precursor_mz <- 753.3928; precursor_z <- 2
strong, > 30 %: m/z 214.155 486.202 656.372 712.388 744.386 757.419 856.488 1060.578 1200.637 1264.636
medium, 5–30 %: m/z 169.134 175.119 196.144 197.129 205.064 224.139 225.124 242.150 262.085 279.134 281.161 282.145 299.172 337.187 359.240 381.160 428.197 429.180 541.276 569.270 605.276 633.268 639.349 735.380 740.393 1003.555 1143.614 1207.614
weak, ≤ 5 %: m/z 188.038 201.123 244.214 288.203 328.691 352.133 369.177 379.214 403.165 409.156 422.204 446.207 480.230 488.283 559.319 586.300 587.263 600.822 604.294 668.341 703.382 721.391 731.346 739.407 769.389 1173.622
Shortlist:
* QIGM[+15.9949]GFVTPAEAIR: 99%
Modifications: oxidation on M4
Elemental formula: C66H108N18O20S
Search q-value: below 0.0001
Organism: Entamoeba histolytica
Residues the ladder does not order: Q1-I2
Matched peaks:
  175.12 y1
  288.20 y2
  359.24 y3
  488.28 y4
  559.32 y5
  656.37 y6
  757.42 y7
  379.21 y7²⁺
  856.49 y8
  1003.56 y9
  1060.58 y10
  1207.61 y11
  1264.64 y12
  242.15 b2
  299.17 b3
  446.21 b4
  639.35 y6-NH3
  739.41 y7-H2O
  740.39 y7-NH3
  1143.61 y11-CH4SO
  1200.64 y12-CH4SO
  224.14 b2-H2O
  225.12 b2-NH3
  281.16 b3-H2O
  282.15 b3-NH3
  428.20 b4-H2O
  429.18 b4-NH3
  486.20 b5-NH3
  586.30 b6-CH4SO
  633.27 b6-NH3
  214.16 a2
  721.39 p-CH4SO²⁺
  744.39 p-H2O²⁺
  201.12 VT internal
  205.06 GM[+15.9949] internal
  262.09 GM[+15.9949]G internal
  352.13 M[+15.9949]GF internal
  369.18 PAEA internal
  409.16 GM[+15.9949]GF internal

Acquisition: Origin (species): Entamoeba histolytica HM-1:IMSS. The sample: strain: HM-1:IMSS; material: trophozoites; genotype: HA-EhRacM overexpression; treatment: DSP crosslinking; medium: BIS medium; extract: anti-HA co-immunoprecipitation eluate. Digestion enzyme: trypsin. The instrument in this experiment was Orbitrap Fusion Lumos.